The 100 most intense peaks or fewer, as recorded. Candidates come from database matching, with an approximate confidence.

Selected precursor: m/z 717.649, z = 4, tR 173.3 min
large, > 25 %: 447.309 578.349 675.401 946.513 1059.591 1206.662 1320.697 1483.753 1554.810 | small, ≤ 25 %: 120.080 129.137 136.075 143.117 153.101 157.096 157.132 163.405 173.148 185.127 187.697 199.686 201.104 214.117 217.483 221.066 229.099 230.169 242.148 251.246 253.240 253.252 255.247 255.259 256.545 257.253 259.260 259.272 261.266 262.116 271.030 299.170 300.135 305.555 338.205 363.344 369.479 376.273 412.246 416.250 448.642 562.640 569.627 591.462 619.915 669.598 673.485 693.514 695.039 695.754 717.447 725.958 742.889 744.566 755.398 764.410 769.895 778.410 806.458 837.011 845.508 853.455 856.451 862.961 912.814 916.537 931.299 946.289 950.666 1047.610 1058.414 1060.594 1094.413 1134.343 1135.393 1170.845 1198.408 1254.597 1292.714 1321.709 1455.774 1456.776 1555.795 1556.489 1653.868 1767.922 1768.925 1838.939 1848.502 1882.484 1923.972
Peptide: (+229.16)-EK(+229.16)DDIFNYAVGGALAGLPMAK(+229.16) [0.99]
Formula: C122[13C]12H214N27[15N]3O36S; Calculated mass: 2866.5871 Da; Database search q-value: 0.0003; Taxon: Mytilus galloprovincialis
What each peak is: y1 at 376.273, y2 at 447.309, y3 at 578.349, y4 at 675.401, y4 2+ at 338.205, y6 at 845.508, y7 at 916.537, b3 2+ at 416.250, b4 at 946.513, b5 at 1059.591, b6 at 1206.662, b7 at 1320.697, b8 at 1483.753, b9 at 1554.810, b10 at 1653.868, b12 at 1767.922, b13 at 1838.939, a7 at 1292.714, a8 at 1455.774, VG internal at 157.096, AL-CO internal at 157.132, AL internal at 185.127, PM-CO internal at 201.104, VGG internal at 214.117, PM internal at 229.099, GAL internal at 242.148, FN internal at 262.116, GGAL internal at 299.170, PMA internal at 300.135, immonium F at 120.080, immonium Y at 136.075, whole tag at 230.169, reporter ion at 129.137, b5 isotope at 1060.594, b7 isotope at 1321.709, a8 isotope at 1456.776, b12 isotope at 1768.925

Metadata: This sample is of Mytilus galloprovincialis origin. Digestion of the proteins employed trypsin. The instrument in this experiment was LTQ Orbitrap Elite.